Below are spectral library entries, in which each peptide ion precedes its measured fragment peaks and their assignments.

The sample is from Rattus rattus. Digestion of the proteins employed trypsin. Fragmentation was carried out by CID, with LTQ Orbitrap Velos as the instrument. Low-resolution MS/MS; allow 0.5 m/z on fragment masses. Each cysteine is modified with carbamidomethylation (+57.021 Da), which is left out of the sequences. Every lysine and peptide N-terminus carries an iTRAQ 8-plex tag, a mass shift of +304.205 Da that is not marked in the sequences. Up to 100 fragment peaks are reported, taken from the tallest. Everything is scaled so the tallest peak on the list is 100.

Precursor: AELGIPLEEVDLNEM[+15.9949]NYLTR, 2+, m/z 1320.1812
375.31	3	?
376.32	55	b1
377.31	5	b1 M+1
389.41	22	y3
391.44	9	?
464.99	2	?
469.28	7	?
474.42	3	?
475.29	9	?
476.15	2	?
477.31	100	a2
478.10	14	?
487.50	4	b2-H2O
490.39	5	?
491.11	7	?
505.38	36	b2
506.23	3	b2 M+1
618.50	13	b3
674.57	7	?
675.50	23	b4
760.61	12	a5
761.60	8	?
788.63	29	b5
789.38	13	?
998.75	5	b7
1012.45	5	?
1105.76	18	?
1106.74	13	?
1127.80	4	b8
1128.92	8	?
1169.49	10	y9
1235.46	9	?
1284.77	12	y10
1286.79	5	?
1289.33	6	?
1354.76	8	?
1355.78	3	?
1383.80	4	y11
1417.88	5	?
1445.74	4	?
1471.87	6	?
1472.71	5	?
1512.69	16	y12
1580.30	5	?
1584.05	11	b12
1655.02	4	?
1659.86	4	?
1677.93	8	?
1698.11	4	b13
1746.11	4	?
1756.15	4	?
1760.92	13	?
1761.71	7	?
1788.04	51	?
1789.10	48	?
1789.95	9	?
1811.04	6	?
1827.06	2	b14
1828.04	6	?
1829.20	5	?
1834.13	10	?
1835.04	7	?
1837.87	5	?
1852.04	58	y15
1853.00	25	y15 M+1
1853.80	22	?
1881.36	4	?
1894.29	5	?
1900.91	4	?
1958.04	26	?
1965.08	21	y16
1965.99	12	y16 M+1
1992.32	2	?
Certainty: high

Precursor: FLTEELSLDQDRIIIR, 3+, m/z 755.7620
305.25	3	?
336.01	14	y5²⁺
401.44	5	y3
424.40	7	a1
448.20	3	?
448.83	4	?
451.34	4	?
452.33	17	b1
453.35	3	b1 M+1
457.51	28	y7²⁺
458.40	3	?
496.40	3	y4-H2O
514.41	8	y4
515.39	3	y4 M+1
537.41	2	a2
565.38	9	b2
566.35	2	b2 M+1
610.45	3	?
615.08	3	y10²⁺
622.37	3	?
648.46	4	b3-H2O
652.52	2	y5-H2O
653.46	4	y5-NH3
666.50	4	b3
670.55	10	y5
671.64	24	y11²⁺
672.57	4	?
702.13	2	?
723.59	3	?
726.94	5	?
727.78	3	?
767.69	2	?
768.57	3	?
795.57	7	b4
796.53	4	b4 M+1
800.70	6	y13²⁺
851.29	18	y14²⁺
852.24	4	?
853.47	3	?
876.35	4	?
877.16	4	?
879.58	3	?
895.51	5	?
896.65	9	y7-NH3 or a5
897.63	3	?
898.83	3	?
901.65	2	?
907.83	41	y15²⁺
908.70	16	?
913.56	9	y7
914.63	4	y7 M+1
920.43	3	?
924.56	15	b5
925.58	7	b5 M+1
926.62	2	?
932.96	4	?
933.76	5	?
968.67	4	?
972.38	8	?
973.37	3	?
976.42	3	?
981.36	100	b14-NH3²⁺
982.22	39	?
989.79	15	b14²⁺
990.75	4	?
1011.65	8	y8-NH3
1012.66	3	y8-NH3 M+1
1022.44	3	?
1023.41	4	?
1024.34	17	?
1025.25	5	?
1031.90	2	?
1037.53	6	b6
1043.95	2	?
1044.85	2	?
1046.04	6	?
1046.93	8	?
1047.78	2	?
1050.90	6	?
1051.89	5	?
1052.97	6	?
1053.78	5	?
1054.75	4	?
1055.70	3	?
1059.27	4	?
1060.36	10	?
1061.40	14	?
1062.37	13	?
1063.30	9	?
1106.70	3	b7-H2O
1124.68	4	b7
1125.74	3	b7 M+1
1211.69	5	y10-NH3
1212.72	3	y10-NH3 M+1
1352.72	10	b9
1353.71	6	b9 M+1
1354.76	2	?
1595.75	5	b11
1596.81	4	b11 M+1
1787.04	2	?
Certainty: high

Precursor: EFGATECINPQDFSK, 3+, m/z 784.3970
226.25	25	y1²⁺
227.26	5	?
228.32	7	?
244.26	5	?
246.15	13	?
264.19	5	?
272.21	10	?
274.28	13	?
282.28	4	?
300.25	7	?
305.35	4	?
340.31	6	?
341.23	35	?
342.31	4	?
388.35	9	?
434.33	35	b1
435.41	7	b1 M+1
450.48	4	?
451.41	54	y1
452.48	9	y1 M+1
455.23	13	?
456.29	6	?
460.37	6	?
485.99	4	?
488.31	12	?
489.33	4	?
502.33	5	?
504.58	4	?
505.42	5	?
513.47	36	y6²⁺
537.38	4	?
538.35	82	y2
539.37	18	y2 M+1
557.34	7	?
570.45	11	y7²⁺
575.30	8	?
576.37	5	?
581.35	15	b2
582.41	5	b2 M+1
602.27	4	?
618.31	5	?
684.59	4	?
685.54	74	y3
686.51	23	y3 M+1
689.46	6	?
707.97	4	?
709.53	35	b4
710.46	9	b4 M+1
746.46	4	?
792.60	6	b5-H2O
799.55	4	?
800.60	56	y4
801.57	24	y4 M+1
807.62	5	?
810.59	14	b5
811.64	8	b5 M+1
825.59	11	?
834.17	11	b12²⁺
888.61	6	?
889.72	4	?
893.64	6	?
907.76	10	b13²⁺
908.57	8	?
911.66	7	?
912.65	5	?
922.66	5	?
928.73	11	y5
930.60	9	?
931.59	7	?
939.56	30	b6
940.58	16	b6 M+1
941.97	5	?
951.31	5	?
1007.70	10	y6-H2O
1008.62	34	y6-NH3
1009.64	19	y6-NH3 M+1
1022.78	5	?
1023.87	5	?
1024.77	16	?
1025.69	100	y6
1026.65	45	y6 M+1
1027.65	10	?
1067.06	4	?
1099.61	23	b7
1100.65	13	b7 M+1
1101.62	9	?
1122.71	6	y7-NH3
1126.73	4	?
1139.65	30	y7
1140.77	13	y7 M+1
1212.71	23	b8
1213.75	18	b8 M+1
1214.81	6	?
1309.76	5	b9-NH3
1310.82	5	b9-NH3 M+1
1325.91	5	?
1326.75	83	b9
1327.72	56	b9 M+1
1328.74	24	?
1329.75	5	?
Certainty: high

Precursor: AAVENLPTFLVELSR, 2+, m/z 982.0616
304.37	3	?
305.32	3	?
348.29	3	a1
375.27	9	y3
376.30	41	b1
377.29	5	b1 M+1
419.43	4	?
446.36	3	?
447.30	34	b2
448.32	6	b2 M+1
451.44	2	?
504.25	5	y4
518.30	8	a3
545.32	3	?
546.33	29	b3
547.31	7	b3 M+1
603.41	7	y5
615.09	3	?
647.55	2	?
674.36	2	?
675.41	21	b4
676.44	4	b4 M+1
716.44	8	y6
717.52	3	y6 M+1
772.61	2	?
788.35	3	?
789.48	38	b5
790.44	11	b5 M+1
791.57	2	?
858.67	3	?
863.59	5	y7
864.63	2	y7 M+1
874.60	12	a6
875.64	4	?
884.60	2	b6-H2O
885.59	2	?
901.60	4	?
902.56	54	b6
903.63	19	b6 M+1
904.61	2	?
1043.71	3	?
1044.77	4	?
1061.64	100	y9
1062.63	49	y9 M+1
1063.61	12	?
1082.67	4	b8-H2O
1100.56	3	b8
1174.65	18	y10
1175.68	11	y10 M+1
1229.66	2	b9-H2O
1247.61	4	b9
1248.69	2	b9 M+1
1271.80	2	?
1288.70	30	y11
1289.70	21	y11 M+1
1290.75	7	?
1360.80	4	b10
1361.86	2	b10 M+1
1399.74	7	y12-H2O
1400.70	6	?
1401.77	3	?
1417.74	40	y12
1418.73	29	y12 M+1
1419.71	9	?
1428.74	2	?
1459.80	3	b11
1460.79	3	b11 M+1
1499.73	3	y13-NH3
1516.80	21	y13
1517.78	19	y13 M+1
1518.83	8	?
1570.77	3	?
1571.75	3	?
1587.78	35	y14
1588.79	34	?
1589.80	18	?
1641.89	4	?
1642.81	3	?
1643.90	3	?
1658.81	52	?
1659.83	48	?
1660.82	23	?
1661.88	3	?
1740.84	2	?
1742.80	4	?
1743.84	5	?
1744.80	9	?
1745.80	9	?
1746.88	4	?
1800.95	3	?
1803.99	2	?
1815.02	2	?
1817.03	4	?
1817.97	3	?
1818.94	4	?
1819.96	3	?
1820.99	5	?
1821.94	6	?
1823.04	4	?
1824.02	2	?
Certainty: high